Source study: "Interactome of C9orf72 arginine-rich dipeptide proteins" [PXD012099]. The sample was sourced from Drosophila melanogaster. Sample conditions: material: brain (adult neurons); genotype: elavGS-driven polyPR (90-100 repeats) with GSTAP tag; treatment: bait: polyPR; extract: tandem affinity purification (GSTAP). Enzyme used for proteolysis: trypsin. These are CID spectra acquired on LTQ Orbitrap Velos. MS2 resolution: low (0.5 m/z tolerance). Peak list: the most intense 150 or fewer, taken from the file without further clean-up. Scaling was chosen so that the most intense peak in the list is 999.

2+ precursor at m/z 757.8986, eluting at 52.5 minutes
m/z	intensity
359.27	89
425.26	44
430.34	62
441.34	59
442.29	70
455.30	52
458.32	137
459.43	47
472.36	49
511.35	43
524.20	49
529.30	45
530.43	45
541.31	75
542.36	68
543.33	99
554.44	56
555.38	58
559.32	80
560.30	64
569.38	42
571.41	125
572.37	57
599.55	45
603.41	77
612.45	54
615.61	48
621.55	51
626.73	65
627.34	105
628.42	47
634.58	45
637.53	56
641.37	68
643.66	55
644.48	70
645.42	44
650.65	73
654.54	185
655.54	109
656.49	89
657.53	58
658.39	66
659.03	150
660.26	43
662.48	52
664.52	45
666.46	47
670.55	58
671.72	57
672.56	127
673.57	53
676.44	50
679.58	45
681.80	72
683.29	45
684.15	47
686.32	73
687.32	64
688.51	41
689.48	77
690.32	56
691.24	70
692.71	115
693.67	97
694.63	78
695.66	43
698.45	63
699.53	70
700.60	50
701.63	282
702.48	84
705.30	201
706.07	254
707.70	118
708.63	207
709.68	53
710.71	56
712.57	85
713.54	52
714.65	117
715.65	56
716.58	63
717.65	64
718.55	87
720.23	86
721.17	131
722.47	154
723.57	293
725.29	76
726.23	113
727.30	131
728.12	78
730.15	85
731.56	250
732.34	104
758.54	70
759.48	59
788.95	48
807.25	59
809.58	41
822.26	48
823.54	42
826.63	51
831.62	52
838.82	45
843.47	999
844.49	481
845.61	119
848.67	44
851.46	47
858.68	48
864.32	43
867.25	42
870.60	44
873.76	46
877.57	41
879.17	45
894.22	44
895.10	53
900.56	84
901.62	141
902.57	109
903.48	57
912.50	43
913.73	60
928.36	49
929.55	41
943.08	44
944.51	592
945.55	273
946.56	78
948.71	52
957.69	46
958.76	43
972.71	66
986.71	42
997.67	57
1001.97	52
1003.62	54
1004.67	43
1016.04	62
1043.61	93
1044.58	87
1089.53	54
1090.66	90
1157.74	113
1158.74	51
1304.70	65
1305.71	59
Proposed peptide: IPFNVTPGSE[Carbamidomethyl]QIR
Chance of being right: 0.70
Peak assignments:
- 843.47: y7
- 944.51: y8
- 844.49: y7 isotope
- 701.63: y12++
- 945.55: y8 isotope
- 672.56: b6
- 571.41: b5
- 1157.74: y10
- 543.33: a5
- 1043.61: y9
- 689.48: y5
- 1304.70: y11
- 1305.71: y11 isotope
- 572.37: b5 isotope
- 554.44: b5-NH3
- 673.57: b6 isotope
- 455.30: b4-NH3
- 1158.74: y10 isotope
- 472.36: b4